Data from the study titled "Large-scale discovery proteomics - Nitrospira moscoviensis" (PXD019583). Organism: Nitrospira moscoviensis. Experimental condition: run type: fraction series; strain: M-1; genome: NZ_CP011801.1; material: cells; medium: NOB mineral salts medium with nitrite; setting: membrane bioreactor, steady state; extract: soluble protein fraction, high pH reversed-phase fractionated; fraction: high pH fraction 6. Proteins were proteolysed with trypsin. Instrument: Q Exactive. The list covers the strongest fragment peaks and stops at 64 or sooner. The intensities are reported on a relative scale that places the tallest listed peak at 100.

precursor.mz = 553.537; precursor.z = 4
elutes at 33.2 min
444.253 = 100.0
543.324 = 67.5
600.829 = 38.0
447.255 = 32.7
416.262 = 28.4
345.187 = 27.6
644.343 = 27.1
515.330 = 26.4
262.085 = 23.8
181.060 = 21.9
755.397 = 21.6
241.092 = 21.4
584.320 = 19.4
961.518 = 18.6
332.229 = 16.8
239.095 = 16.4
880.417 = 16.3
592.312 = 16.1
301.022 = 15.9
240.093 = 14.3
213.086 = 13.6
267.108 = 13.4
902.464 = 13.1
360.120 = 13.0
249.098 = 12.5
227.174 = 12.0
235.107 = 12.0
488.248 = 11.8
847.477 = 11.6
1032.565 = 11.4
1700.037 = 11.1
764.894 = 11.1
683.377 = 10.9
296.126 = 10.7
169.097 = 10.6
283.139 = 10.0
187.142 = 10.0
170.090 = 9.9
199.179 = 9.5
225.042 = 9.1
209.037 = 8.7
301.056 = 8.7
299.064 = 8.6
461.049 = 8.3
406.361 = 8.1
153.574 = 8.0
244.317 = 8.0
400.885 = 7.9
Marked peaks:
mz,ion
332.229,y3
345.187,b3
360.120,int. PDM(+15.99)
416.262,a4
444.253,b4
447.255,y4
515.330,a5
543.324,b5
584.320,y5
683.377,y6
755.397,b7
764.894,b14²⁺
Putative peptide: RSTVVPDM(+15.99)IGHTFAVHN(+0.98)GKK - very likely
Matched intensity: 43%
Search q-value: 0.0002
Taxon: Nitrospira moscoviensis
Measured neutral mass: 2210.119 Da
Residues the ladder does not order: R1-T3, P6-D7, M8-A14, G18-K20